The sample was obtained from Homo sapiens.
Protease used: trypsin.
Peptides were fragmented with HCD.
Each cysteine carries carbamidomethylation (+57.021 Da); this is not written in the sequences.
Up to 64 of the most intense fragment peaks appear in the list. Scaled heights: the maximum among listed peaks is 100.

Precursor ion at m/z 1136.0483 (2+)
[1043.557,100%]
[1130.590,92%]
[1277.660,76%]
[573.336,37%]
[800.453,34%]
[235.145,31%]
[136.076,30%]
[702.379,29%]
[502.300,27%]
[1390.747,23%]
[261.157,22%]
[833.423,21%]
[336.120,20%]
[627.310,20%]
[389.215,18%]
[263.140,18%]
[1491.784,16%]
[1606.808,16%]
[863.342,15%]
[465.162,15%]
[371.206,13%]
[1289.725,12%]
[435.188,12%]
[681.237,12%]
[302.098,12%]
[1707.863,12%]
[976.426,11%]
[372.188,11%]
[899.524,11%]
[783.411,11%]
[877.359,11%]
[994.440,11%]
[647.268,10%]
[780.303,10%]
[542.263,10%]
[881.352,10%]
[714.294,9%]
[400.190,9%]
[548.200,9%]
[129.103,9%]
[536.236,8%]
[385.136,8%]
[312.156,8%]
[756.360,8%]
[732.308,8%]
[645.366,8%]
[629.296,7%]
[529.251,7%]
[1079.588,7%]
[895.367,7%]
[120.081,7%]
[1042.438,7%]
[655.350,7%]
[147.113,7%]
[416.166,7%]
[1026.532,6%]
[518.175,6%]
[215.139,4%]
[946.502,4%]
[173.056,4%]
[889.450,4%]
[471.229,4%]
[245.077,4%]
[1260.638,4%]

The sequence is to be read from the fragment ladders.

At charge 2+, a precursor m/z of 1136.0483 gives a neutral mass of 2270.082 Da.

y ladder as read from the C-terminus, with water plus a proton (19.018) as the base:
y1 147.113: +128.095 = K
y2 261.157: +114.044 = N
y3 389.215: +128.058 = Q
y4 502.300: +113.085 = L/I
y5 573.336: +71.036 = A
y6 702.379: +129.043 = E
y7 833.423: +131.044 = M
y8 946.502: +113.079 = L/I
y9 1043.557: +97.055 = P
y10 1130.590: +87.033 = S
y11 1277.660: +147.070 = F
y12 1390.747: +113.087 = L/I
y13 1491.784: +101.037 = T
y14 1606.808: +115.024 = D
y15 1707.863: +101.055 = T
The gap from the last y ion to the whole peptide (MH+) is 563.23, which corresponds to residues left unassigned

b series, reading in from the N-terminus, initial value a proton (1.007):
b2 263.140: +262.133 = possibly V + Y
b4 435.188: +172.048 = possibly D + G
b ion 780.303: +345.115 = residues left unassigned
b ion 881.352: +101.049 = T
b ion 994.440: +113.088 = L/I

b 435.188 plus y 1707.863 differs from the neutral mass plus two protons by 129.05 = E

These singly charged ions give only part of the sequence: (262.133 Da)(172.048 Da)ETDTLFSPLMEALQNK. Leu and Ile weigh the same, so both are written L.

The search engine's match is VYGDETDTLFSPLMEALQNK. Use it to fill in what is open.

262.133 = VY (calculated 262.132)
172.048 = GD (calculated 172.048)
Whole peptide: calculated 2270.078 Da, measured 2270.082.

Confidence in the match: almost certain
Annotated peaks: 120.081 (Imm-F); 129.103 (y1-H2O); 136.076 (Imm-Y); 147.113 (y1); 173.056 (GD internal); 215.139 (TL internal); 235.145 (a2); 245.077 (DE internal); 261.157 (y2); 263.140 (b2); 302.098 (GDE internal); 336.120 (YGD internal); 371.206 (y3-H2O); 372.188 (y3-NH3); 389.215 (y3); 435.188 (b4); 465.162 (YGDE internal); 471.229 (PLME internal); 502.300 (y4); 542.263 (PLMEA internal); 573.336 (y5); 647.268 (b6-H2O); 655.350 (PLMEAL internal); 702.379 (y6); 780.303 (b7); 833.423 (y7); 863.342 (b8-H2O); 881.352 (b8); 946.502 (y8); 976.426 (b9-H2O); 994.440 (b9); 1026.532 (y9-NH3); 1043.557 (y9); 1130.590 (y10); 1260.638 (y11-NH3); 1277.660 (y11); 1390.747 (y12); 1491.784 (y13); 1606.808 (y14); 1707.863 (y15)